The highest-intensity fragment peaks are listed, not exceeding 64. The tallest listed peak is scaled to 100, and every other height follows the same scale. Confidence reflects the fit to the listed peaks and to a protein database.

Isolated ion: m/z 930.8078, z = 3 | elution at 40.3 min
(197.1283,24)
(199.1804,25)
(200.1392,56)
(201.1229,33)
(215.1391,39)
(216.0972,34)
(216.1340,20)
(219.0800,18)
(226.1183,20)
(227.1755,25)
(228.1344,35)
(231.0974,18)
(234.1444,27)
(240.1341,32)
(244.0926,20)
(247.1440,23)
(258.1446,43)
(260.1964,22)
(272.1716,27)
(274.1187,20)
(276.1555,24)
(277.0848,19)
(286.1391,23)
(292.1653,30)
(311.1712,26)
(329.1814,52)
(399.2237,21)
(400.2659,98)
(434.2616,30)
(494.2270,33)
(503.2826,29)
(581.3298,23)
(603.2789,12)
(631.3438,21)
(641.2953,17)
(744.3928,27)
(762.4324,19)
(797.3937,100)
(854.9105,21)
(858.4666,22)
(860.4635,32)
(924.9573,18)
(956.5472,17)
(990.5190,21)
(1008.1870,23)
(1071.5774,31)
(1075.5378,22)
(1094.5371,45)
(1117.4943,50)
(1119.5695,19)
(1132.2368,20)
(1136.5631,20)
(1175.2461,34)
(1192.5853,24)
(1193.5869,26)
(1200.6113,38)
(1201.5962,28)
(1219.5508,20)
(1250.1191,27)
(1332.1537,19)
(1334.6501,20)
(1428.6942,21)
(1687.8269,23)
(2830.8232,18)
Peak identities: 258.1446 [y2-H2O], 276.1555 [y2], 292.1653 [b2], 494.2270 [y4], 641.2953 [y5], 1117.4943 [y11], 1136.5631 [y22^2], 1250.1191 [y24^2]
Best hit: KYVQGTMRPEVLTGLGGFSGAFSMEK, probable
Error: +4.8 ppm | Explained intensity: 13% | Cleavages seen: 6 of 25 | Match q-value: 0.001 | Source protein: Phosphoribosylformylglycinamidine cyclo-ligase (purM, A0AAQ2UAS9) | Protein positions: 22-47 | Observed mass: 2789.402 Da | Residues whose order the peaks leave open: K1-Y2, V3-Q4, G5-L15, G16-A21, S23-M24, E25-K26

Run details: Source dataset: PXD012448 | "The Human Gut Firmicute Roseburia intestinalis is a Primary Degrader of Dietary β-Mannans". Taxon: Roseburia intestinalis L1-82. The sample: strain: L1-82; genome: PRJNA30005; medium: YCFA with 0.5% glucose; time: mid-exponential phase. The peptides come from proteins digested with trypsin. Spectra were acquired by HCD fragmentation; the instrument was Q Exactive.